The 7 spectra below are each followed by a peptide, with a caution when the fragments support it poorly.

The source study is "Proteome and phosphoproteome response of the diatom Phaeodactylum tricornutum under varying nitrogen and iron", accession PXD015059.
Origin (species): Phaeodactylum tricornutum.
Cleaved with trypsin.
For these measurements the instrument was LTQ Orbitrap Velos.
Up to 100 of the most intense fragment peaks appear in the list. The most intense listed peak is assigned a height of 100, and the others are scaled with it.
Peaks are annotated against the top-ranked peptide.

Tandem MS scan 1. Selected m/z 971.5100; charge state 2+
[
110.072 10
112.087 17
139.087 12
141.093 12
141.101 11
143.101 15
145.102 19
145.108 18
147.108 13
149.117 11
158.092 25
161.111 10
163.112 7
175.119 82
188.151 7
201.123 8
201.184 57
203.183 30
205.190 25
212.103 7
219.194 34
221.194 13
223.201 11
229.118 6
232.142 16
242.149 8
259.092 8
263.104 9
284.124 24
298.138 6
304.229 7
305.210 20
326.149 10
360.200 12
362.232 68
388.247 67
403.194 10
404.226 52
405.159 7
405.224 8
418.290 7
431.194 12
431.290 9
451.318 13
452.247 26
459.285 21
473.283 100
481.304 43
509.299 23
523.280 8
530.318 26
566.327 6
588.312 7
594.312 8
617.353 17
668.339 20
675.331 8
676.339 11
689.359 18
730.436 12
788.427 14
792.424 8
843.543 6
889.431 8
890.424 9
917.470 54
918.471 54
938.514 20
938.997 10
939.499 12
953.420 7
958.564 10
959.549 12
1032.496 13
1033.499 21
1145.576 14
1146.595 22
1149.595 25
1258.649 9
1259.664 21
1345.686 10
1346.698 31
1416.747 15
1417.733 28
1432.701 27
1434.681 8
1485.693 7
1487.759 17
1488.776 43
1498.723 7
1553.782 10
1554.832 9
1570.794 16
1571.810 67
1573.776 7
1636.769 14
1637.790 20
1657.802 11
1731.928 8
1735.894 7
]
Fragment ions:
* 175.119 = y1 +R
* 232.142 = y2 +G
* 360.200 = y3 +Q
* 473.283 = y4 +L
* 588.312 = y5 +D
* 675.331 = y6 +S
* 788.427 = y7 +L
* 917.470 = y8 +E
* 1032.496 = y9 +D
* 1145.576 = y10 +L
* 1258.649 = y11 +L
* 1345.686 = y12 +S
* 1416.747 = y13 +A
* 1487.759 = y14 +A
* 452.247 = b1 +(+304.21)-M(+15.99)
* 523.280 = b2 +A
* 594.312 = b3 +A
* 158.092 = y1-NH3
* 459.285 = b2-CH4SO
* 617.353 = b4-CH4SO
* 730.436 = b5-CH4SO
* 566.327 = a3
* 112.087 = imm R-NH3
* 305.210 = tag ion
* 676.339 = y6 13C
* 918.471 = y8 13C
* 1033.499 = y9 13C
* 1346.698 = y12 13C
Rank 1: (+304.21)-M(+15.99)AASLLDELSDLQGR at M+3 - almost certain

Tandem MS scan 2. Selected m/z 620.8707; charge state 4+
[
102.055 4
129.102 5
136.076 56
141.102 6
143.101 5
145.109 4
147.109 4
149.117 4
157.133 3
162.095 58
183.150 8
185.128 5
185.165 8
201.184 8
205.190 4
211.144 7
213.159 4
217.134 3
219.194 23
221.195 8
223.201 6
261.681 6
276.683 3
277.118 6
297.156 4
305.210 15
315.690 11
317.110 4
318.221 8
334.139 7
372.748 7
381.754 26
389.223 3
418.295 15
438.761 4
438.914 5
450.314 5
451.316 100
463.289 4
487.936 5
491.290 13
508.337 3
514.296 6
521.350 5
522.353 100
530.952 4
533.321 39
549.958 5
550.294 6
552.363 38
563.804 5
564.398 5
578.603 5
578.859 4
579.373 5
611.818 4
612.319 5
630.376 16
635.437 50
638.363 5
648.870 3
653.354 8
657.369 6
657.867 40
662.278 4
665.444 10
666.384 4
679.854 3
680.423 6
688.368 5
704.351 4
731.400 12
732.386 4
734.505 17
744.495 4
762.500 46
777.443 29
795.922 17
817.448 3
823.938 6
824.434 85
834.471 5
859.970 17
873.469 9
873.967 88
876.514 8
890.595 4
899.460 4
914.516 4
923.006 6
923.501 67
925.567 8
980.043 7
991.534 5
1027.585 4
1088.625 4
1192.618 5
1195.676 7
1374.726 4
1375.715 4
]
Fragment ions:
* 451.316 = y1 +K(+304.21)
* 522.353 = y2 +A
* 261.681 = y2²⁺
* 635.437 = y3 +L
* 318.221 = y3²⁺
* 734.505 = y4 +V
* 890.595 = y6 +GV
* 491.290 = b1 +(+304.21)-W
* 638.363 = b2 +F
* 657.369 = b5²⁺ +QDK(+304.21)
* 823.938 = b8²⁺ +FEG
* 873.469 = b9²⁺ +V
* 923.006 = b10²⁺ +V
* 334.139 = internal FEG
* 102.055 = imm E
* 305.210 = tag ion
* 657.867 = b5²⁺ 13C
* 824.434 = b8²⁺ 13C
* 873.967 = b9²⁺ 13C
* 923.501 = b10²⁺ 13C
Rank 1: (+304.21)-WFQDK(+304.21)FEGVVLAK(+304.21) at M+1 - highly likely

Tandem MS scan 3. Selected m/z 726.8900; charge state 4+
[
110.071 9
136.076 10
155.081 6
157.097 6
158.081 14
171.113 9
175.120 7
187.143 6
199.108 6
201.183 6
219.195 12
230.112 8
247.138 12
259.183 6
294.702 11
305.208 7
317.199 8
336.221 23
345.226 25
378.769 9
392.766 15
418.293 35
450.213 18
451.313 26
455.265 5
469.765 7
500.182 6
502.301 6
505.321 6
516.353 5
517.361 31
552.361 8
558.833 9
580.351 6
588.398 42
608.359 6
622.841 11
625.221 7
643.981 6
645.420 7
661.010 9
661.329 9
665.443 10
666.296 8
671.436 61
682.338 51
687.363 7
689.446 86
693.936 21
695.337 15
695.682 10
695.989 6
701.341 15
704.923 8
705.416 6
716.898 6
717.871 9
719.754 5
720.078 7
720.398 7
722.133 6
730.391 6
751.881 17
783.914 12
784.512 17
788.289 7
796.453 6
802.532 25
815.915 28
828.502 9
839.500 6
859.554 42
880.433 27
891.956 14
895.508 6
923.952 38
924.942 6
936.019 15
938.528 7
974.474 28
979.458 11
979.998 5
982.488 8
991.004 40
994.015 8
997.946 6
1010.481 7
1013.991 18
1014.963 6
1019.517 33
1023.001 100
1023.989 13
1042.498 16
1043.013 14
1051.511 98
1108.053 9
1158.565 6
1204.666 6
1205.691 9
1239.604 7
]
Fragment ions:
* 175.120 = y1 +R
* 450.213 = y4 +AGM(+15.99)
* 666.296 = y6 +TD
* 622.841 = y11²⁺
* 687.363 = y12²⁺ +E
* 751.881 = y13²⁺ +E
* 815.915 = y14²⁺ +Q
* 880.433 = y15²⁺ +E
* 923.952 = y16²⁺ +S
* 974.474 = y17²⁺ +T
* 1023.001 = y18²⁺ +P
* 682.338 = y18³⁺
* 1051.511 = y19²⁺ +G
* 701.341 = y19³⁺
* 1108.053 = y20²⁺ +I
* 1158.565 = y21²⁺ +T
* 418.293 = b1 +(+304.21)-I
* 517.361 = b2 +V
* 588.398 = b3 +A
* 689.446 = b4 +T
* 802.532 = b5 +I
* 859.554 = b6 +G
* 783.914 = y14-CH4SO²⁺
* 891.956 = y16-CH4SO²⁺
* 991.004 = y18-CH4SO²⁺
* 1013.991 = y18-H2O²⁺
* 1019.517 = y19-CH4SO²⁺
* 1042.498 = y19-H2O²⁺
* 671.436 = b4-H2O
* 784.512 = b5-H2O
* 722.133 = prec-H2O⁴⁺
* 155.081 = internal GP
* 171.113 = internal VA
* 199.108 = internal PT
Rank 1: (+304.21)-IVATIGPTSEQEEPLRLVTDAGM(+15.99)R at M+1 - almost certain

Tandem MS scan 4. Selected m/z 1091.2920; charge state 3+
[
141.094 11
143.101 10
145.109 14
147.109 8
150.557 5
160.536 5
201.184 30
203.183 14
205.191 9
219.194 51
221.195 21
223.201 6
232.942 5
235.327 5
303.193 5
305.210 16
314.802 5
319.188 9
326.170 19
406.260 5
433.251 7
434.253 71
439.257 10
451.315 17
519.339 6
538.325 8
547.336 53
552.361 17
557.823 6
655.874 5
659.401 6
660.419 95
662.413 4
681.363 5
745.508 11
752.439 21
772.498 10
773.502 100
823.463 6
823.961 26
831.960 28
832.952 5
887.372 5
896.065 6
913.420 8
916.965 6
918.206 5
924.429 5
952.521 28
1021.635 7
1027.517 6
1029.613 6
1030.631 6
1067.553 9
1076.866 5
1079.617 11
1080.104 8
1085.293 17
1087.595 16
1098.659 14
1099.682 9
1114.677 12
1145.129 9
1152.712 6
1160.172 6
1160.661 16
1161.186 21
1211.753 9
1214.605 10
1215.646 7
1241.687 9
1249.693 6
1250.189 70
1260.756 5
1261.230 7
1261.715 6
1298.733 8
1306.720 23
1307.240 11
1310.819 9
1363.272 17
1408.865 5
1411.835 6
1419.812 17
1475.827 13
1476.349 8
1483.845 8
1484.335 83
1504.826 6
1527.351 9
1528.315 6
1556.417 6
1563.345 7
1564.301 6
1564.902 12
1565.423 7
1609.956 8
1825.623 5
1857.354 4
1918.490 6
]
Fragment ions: none
Rank 1: no peptide assigned

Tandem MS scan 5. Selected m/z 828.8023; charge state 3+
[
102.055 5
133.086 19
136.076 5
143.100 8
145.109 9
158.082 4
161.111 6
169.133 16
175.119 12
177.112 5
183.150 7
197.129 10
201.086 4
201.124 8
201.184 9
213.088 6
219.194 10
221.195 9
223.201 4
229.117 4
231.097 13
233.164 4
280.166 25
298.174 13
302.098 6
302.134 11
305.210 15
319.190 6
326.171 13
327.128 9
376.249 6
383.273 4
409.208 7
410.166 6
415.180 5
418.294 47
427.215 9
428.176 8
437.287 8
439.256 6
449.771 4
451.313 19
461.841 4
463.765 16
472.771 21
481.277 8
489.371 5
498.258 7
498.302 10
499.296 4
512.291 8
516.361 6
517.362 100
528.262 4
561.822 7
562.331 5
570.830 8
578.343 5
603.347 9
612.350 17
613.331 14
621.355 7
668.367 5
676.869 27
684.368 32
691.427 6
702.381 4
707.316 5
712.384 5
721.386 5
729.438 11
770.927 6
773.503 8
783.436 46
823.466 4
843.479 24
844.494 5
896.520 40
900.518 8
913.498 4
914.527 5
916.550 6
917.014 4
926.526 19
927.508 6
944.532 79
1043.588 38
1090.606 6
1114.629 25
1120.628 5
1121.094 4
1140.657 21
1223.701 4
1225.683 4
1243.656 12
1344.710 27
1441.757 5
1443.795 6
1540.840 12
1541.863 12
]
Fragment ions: none
Rank 1: not identified

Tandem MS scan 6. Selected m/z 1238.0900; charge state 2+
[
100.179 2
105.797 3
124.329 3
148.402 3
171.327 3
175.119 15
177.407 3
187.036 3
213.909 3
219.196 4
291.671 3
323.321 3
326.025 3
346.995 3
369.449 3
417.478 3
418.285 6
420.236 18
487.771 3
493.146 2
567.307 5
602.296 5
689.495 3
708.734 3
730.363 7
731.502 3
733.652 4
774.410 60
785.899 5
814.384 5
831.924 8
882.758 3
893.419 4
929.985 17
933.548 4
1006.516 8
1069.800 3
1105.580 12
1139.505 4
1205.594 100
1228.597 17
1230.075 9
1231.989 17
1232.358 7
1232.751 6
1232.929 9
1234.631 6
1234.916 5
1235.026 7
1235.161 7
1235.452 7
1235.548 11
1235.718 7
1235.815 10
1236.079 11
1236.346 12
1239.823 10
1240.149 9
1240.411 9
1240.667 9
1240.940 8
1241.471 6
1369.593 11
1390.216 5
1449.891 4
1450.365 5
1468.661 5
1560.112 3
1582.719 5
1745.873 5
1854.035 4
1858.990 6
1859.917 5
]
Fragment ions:
* 175.119 = y1 +R
* 1139.505 = y10
* 1369.593 = y12 +TE
* 1468.661 = y13 +V
* 420.236 = b1 +(+304.21)-D
* 567.307 = b2 +F
* 730.363 = b3 +Y
* 893.419 = b4 +Y
* 1006.516 = b5 +L
* 1105.580 = b6 +V
* 1205.594 = prec-CH4SO²⁺
* 1228.597 = prec-H2O²⁺
Rank 1: (+304.21)-DFYYLVTEQM(+15.99)AGGELFDR at M+1 - highly likely

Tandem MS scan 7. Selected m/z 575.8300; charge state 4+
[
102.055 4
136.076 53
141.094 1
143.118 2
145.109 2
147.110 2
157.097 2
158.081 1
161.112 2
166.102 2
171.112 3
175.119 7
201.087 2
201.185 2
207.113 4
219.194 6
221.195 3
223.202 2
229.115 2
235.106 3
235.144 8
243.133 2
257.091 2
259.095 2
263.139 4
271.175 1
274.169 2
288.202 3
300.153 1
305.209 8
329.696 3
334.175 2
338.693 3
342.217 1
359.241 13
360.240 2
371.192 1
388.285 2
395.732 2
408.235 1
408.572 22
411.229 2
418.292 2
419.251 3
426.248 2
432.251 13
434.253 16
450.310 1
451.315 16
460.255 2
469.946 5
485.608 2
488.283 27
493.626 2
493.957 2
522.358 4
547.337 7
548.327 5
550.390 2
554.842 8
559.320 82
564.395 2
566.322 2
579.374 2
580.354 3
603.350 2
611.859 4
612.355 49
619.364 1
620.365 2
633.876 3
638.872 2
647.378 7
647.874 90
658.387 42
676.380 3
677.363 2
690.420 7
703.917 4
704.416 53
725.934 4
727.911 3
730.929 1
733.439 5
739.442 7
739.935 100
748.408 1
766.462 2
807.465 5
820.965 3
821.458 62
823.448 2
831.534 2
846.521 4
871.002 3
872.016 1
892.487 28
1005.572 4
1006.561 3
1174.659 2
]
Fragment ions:
* 175.119 = y1 +R
* 288.202 = y2 +L
* 359.241 = y3 +A
* 488.283 = y4 +E
* 559.320 = y5 +A
* 658.387 = y6 +V
* 329.696 = y6²⁺
* 821.458 = y7 +Y
* 411.229 = y7²⁺
* 892.487 = y8 +A
* 1005.572 = y9 +L
* 434.253 = b1 +(+304.21)-E
* 547.337 = b2 +L
* 676.380 = b3 +E
* 554.842 = b4²⁺ +K(+304.21)
* 612.355 = b5²⁺ +D
* 647.874 = b6²⁺ +A
* 704.416 = b7²⁺ +L
* 739.935 = b8²⁺ +A
* 871.002 = b10²⁺ +YV
* 1006.561 = b13²⁺ +AEA
* 271.175 = y2-NH3
* 342.217 = y3-NH3
* 603.350 = b5-H2O²⁺
* 638.872 = b6-H2O²⁺
* 730.929 = b8-H2O²⁺
* 143.118 = internal VA-CO
* 171.112 = internal VA
* 201.087 = internal AE
* 207.113 = internal AY-CO
* 235.106 = internal AY
* 235.144 = internal YV-CO
* 243.133 = internal LE
* 263.139 = internal YV
* 300.153 = internal DAL
* 334.175 = internal AYV
* 371.192 = internal DALA
* 748.408 = internal EK(+304.21)DA
* 102.055 = imm E
* 136.076 = imm Y
Rank 1: (+304.21)-ELEK(+304.21)DALAYVAEALR at M+1 - almost certain